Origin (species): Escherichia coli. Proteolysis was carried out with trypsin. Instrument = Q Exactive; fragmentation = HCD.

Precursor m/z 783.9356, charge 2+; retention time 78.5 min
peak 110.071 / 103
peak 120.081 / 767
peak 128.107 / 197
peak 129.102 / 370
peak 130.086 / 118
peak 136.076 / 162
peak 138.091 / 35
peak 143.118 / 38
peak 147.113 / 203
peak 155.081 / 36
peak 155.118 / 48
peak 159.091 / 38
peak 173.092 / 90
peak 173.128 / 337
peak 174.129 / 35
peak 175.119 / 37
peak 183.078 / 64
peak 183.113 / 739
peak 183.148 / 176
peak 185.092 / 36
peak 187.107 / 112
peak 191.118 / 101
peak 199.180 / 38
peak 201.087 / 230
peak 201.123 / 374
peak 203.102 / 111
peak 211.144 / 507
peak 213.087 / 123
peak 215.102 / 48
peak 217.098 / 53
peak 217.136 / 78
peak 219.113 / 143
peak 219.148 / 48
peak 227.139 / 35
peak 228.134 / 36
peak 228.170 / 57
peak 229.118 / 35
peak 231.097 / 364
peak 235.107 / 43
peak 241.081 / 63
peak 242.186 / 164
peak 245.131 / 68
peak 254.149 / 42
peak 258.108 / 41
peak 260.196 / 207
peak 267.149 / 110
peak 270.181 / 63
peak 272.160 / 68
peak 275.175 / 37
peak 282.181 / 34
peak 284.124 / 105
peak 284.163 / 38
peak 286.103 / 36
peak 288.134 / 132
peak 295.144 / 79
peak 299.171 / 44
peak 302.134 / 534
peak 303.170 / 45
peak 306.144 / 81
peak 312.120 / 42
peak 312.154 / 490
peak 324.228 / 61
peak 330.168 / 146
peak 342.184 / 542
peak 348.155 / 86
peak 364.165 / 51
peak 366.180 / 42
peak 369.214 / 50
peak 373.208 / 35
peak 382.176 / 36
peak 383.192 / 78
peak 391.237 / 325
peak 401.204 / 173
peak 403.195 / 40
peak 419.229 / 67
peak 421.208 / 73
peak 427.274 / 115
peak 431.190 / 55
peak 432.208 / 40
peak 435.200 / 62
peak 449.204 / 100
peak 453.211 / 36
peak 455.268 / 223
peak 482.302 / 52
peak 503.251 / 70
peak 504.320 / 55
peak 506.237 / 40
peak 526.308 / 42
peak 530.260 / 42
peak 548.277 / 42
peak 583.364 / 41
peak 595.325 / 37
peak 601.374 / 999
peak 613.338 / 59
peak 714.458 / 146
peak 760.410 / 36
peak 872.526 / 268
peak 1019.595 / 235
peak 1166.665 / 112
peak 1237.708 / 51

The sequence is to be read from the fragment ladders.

The neutral mass calculated from the precursor m/z 783.9356 and charge 2+ is 1565.857 Da.

y ions: C-terminus first, starting mass water plus a proton (19.018):
y1 147.113: +128.095 = K
y2 260.196: +113.083 = L/I
y3 391.237: +131.041 = M
y4 504.320: +113.083 = L/I
y5 601.374: +97.054 = P
y6 714.458: +113.084 = L/I
y8 872.526: +158.068 = tentatively A + S, or G + T, order unknown
y9 1019.595: +147.069 = F
y10 1166.665: +147.070 = F
y11 1237.708: +71.043 = A
From the final y ion to the full peptide (MH+): 329.16 = an unassigned stretch

The b-ion series, read from the N-terminus, with a start of 1.007 (one proton):
b2 201.123: +200.116 = tentatively L/I + S, or T + V, order unknown
b3 330.168: +129.045 = E
b4 401.204: +71.036 = A

These singly charged ions give only part of the sequence: <gap 200.116>EAFF<gap 158.068>LPLMLK. L stands for leucine or isoleucine, which have the same mass.

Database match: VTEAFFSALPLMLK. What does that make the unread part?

The gap of 200.116 is VT, calculated 200.116.
The gap of 158.068 is SA, calculated 158.069.
Total: 1565.853 Da calculated, 1565.857 Da from the precursor.

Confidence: 0.99
Peak annotations: F immonium = 120.081; y1-H2O = 129.102; y1-NH3 = 130.086; y1 = 147.113; EA-CO internal = 173.092; a2 = 173.128; a2 13C = 174.129; EA-H2O internal = 183.078; b2-H2O = 183.113; LP-CO internal = 183.148; AF-CO internal = 191.118; EA internal = 201.087; b2 = 201.123; TE-CO internal = 203.102; LP internal = 211.144; TE-H2O internal = 213.087; FS-H2O internal = 217.098; LM-CO internal = 217.136; AF internal = 219.113; TE internal = 231.097; FS internal = 235.107; y2-H2O = 242.186; LM internal = 245.131; SAL-H2O internal = 254.149; y2 = 260.196; FF-CO internal = 267.149; SAL internal = 272.160; ALP internal = 282.181; TEA-H2O internal = 284.124; FSA-H2O internal = 288.134; FF internal = 295.144; TEA internal = 302.134; FSA internal = 306.144; b3-H2O = 312.154; LPL internal = 324.228; b3 = 330.168; PLM internal = 342.184; EAF internal = 348.155; FFS-H2O internal = 364.165; AFF internal = 366.180; SALP internal = 369.214; a4 = 373.208; FFS internal = 382.176; b4-H2O = 383.192; y3 = 391.237; b4 = 401.204; FSAL internal = 419.229; TEAF internal = 449.204; AFFS internal = 453.211; LPLM internal = 455.268; y4 = 504.320; b5-H2O = 530.260; y5 = 601.374; y6 = 714.458; y8 = 872.526; y9 = 1019.595; y10 = 1166.665; y11 = 1237.708